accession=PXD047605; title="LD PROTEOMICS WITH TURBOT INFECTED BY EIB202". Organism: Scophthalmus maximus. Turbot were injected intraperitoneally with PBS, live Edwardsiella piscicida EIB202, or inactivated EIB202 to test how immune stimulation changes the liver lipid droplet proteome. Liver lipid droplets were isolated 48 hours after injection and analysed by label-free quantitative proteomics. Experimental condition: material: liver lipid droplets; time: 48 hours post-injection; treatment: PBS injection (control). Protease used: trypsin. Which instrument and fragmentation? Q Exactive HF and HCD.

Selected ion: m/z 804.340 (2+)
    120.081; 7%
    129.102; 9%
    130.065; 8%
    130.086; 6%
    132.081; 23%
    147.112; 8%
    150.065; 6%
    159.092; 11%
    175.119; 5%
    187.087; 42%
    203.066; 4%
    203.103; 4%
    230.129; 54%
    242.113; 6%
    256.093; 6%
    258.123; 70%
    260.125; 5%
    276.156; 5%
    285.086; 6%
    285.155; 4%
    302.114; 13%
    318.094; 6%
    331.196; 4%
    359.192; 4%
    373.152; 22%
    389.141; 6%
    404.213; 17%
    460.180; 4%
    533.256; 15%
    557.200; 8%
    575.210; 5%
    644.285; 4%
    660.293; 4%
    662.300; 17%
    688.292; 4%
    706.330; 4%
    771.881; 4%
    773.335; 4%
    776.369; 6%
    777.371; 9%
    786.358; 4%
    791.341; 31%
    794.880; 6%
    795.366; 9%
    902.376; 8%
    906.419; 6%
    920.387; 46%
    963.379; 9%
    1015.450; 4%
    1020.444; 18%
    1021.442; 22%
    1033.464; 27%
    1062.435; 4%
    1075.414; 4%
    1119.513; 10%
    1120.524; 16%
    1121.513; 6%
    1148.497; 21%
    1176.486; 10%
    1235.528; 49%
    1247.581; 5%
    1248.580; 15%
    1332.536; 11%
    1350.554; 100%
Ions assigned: y1-18 = 129.102; y1-17 = 130.086; y1 = 147.112; W immonium = 159.092; internal DS = 203.066; a2 = 230.129; b2 = 258.123; y2 = 276.156; internal WD = 302.114; internal DSD = 318.094; b3 = 373.152; y4 = 404.213; b4 = 460.180; y5 = 533.256; b5-18 = 557.200; b5 = 575.210; y6-18 = 644.285; y6 = 662.300; b6 = 688.292; y7-18 = 773.335; y7 = 791.341; y8-18 = 902.376; y8 = 920.387; y9-18 = 1015.450; y9 = 1033.464; b9 = 1075.414; y10 = 1148.497; y11 = 1235.528; b12 = 1332.536; y12 = 1350.554
Best match: AWDSDLEEEEGAEK (0.99)
Formula: C67H98N16O30; Explained intensity: 66%; Backbone bonds with an ion: 11 of 13; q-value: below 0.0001